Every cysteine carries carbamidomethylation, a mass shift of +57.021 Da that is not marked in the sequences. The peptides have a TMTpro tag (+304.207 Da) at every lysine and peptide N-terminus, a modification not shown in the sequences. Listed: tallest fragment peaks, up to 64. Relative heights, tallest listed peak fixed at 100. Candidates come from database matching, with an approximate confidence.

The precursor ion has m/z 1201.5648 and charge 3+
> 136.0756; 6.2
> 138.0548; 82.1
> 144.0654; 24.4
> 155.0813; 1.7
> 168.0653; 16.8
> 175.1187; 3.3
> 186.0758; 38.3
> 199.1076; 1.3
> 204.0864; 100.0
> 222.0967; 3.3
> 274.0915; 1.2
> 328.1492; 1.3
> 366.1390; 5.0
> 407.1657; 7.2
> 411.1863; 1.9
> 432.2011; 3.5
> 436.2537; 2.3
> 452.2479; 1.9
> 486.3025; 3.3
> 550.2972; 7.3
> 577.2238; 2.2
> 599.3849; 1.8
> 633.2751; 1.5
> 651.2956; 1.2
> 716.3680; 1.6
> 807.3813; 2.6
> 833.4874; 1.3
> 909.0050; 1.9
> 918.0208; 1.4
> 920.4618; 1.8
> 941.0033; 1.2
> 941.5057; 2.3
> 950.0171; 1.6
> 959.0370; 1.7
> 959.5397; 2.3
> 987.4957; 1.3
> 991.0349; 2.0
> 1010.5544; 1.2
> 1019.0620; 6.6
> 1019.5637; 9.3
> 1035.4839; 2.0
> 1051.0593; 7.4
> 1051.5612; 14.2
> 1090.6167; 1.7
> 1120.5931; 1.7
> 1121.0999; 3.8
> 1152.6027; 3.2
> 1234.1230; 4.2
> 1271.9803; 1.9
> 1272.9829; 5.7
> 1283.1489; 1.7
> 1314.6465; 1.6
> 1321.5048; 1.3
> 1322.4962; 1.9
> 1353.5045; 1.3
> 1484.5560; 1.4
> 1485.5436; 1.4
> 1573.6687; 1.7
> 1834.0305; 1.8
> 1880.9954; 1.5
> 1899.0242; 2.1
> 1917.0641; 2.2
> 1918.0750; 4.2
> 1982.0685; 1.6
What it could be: {"M[+15.9949]IEN[+1704.6347]GSLSFLPTLR": 0.90}
Chemical formula: C144[13C]7H249N25[15N]2O70S
Mass error: +2.1 ppm
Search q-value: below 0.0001
Source protein: Biglycan (BGN, P21810)
Position in protein: 267-280
Neutral mass: 3601.673 Da
Assignments: 204.0864 -> ox HexNAc, 138.0548 -> ox HexNAc fragment, 186.0758 -> ox HexNAc-H2O, 144.0654 -> ox HexNAc fragment, 168.0653 -> ox HexNAc-2H2O, 1051.5612 -> Y1++ iso1, 1051.0593 -> Y1++, 366.1390 -> ox HexHexNAc, 175.1187 -> y1, 486.3025 -> y4, 1152.6027 -> b8, 452.2479 -> b1, 599.3849 -> y5, 1090.6167 -> y10, 1314.6465 -> Y4++, 199.1076 -> int. PT, 833.4874 -> y7

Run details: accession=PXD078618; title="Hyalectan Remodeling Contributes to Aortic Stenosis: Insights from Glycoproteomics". Material from Homo sapiens was analysed. Sample conditions: material: aortic valve leaflet; extract: guanidine HCl extract, glycopeptide enriched (HILIC-Z); multiplexed groups: control valve, noncalcified and calcified regions of diseased valve, pooled reference. The digestion used trypsin. The fragmentation method was HCD, and the measurements were made on Orbitrap Ascend.